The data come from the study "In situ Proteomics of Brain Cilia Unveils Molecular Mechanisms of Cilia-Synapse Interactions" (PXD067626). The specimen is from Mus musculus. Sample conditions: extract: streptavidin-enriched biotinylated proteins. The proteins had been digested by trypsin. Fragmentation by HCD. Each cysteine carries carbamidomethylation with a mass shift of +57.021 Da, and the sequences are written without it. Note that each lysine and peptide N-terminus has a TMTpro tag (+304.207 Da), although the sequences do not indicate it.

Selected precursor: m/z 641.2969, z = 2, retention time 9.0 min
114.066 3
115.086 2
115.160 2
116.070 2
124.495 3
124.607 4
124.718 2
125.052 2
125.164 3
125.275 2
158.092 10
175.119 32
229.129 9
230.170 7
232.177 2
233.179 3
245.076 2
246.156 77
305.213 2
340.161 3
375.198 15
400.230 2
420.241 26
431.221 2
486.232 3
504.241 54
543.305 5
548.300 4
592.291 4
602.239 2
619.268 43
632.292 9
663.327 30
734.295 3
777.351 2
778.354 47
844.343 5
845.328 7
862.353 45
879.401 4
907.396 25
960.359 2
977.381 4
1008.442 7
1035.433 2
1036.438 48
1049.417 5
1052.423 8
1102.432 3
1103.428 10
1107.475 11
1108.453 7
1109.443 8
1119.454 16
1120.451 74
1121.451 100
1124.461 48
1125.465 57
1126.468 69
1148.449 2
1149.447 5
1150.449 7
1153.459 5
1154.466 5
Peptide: DQDDEEAR, probability 0.99
PTMs: only the fixed ones
Molecular formula: C44[13C]7H81N13[15N]2O23
Theoretical neutral mass: 1280.5805 Da
Error: -1.0 ppm
Share of listed intensity explained: 51%
Bonds covered: 7 of 7
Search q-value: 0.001
Order not shown by the fragments: none
Annotated peaks: 175.119 y_1 +R; 246.156 y_2 +A; 375.198 y_3 +E; 504.241 y_4 +E; 619.268 y_5 +D; 734.295 y_6 +D; 862.353 y_7 +Q; 420.241 b_1 +D; 548.300 b_2 +Q; 663.327 b_3 +D; 778.354 b_4 +D; 907.396 b_5 +E; 1036.438 b_6 +E; 1107.475 b_7 +A; 158.092 y_1-NH3; 229.129 y_2-NH3; 486.232 y_4-H2O; 602.239 y_5-NH3; 844.343 y_7-H2O; 845.328 y_7-NH3; 879.401 a_5; 1008.442 a_6; 632.292 precursor-H2O++; 245.076 int. DE; 305.213 whole tag